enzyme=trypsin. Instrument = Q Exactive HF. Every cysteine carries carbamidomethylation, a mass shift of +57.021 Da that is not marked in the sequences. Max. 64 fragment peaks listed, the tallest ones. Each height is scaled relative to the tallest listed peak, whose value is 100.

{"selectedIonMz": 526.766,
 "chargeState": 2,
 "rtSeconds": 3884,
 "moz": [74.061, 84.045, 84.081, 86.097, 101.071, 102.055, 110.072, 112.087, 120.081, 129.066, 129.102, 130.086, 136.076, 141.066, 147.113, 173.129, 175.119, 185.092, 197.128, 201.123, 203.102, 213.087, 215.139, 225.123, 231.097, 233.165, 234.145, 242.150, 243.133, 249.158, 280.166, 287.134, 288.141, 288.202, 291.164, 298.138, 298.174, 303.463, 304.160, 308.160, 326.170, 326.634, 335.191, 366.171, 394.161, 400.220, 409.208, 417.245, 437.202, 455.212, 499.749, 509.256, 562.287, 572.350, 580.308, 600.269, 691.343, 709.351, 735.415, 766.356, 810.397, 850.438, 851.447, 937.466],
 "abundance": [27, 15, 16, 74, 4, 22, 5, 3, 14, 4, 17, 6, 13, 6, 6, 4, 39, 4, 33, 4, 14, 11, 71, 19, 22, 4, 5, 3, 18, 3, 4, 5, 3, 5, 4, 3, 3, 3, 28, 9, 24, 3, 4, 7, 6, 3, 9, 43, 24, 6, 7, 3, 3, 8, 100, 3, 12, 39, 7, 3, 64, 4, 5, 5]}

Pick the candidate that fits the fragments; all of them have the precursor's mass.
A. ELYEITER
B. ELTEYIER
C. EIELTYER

ELTEYIER, listed as B.

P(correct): 0.99
Fragment matches:
74.061 immonium T
84.045 immonium E-H2O
86.097 immonium L/I
102.055 a1
112.087 immonium R-NH3
136.076 immonium Y
175.119 y1
203.102 internal TE-CO
213.087 internal TE-H2O
215.139 a2
225.123 b2-H2O
231.097 internal TE
243.133 b2
287.134 y2-NH3
304.160 y2
326.170 b3-H2O
394.161 internal TEY
400.220 y3-NH3
417.245 y3
455.212 b4-H2O
580.308 y4
691.343 y5-H2O
709.351 y5
810.397 y6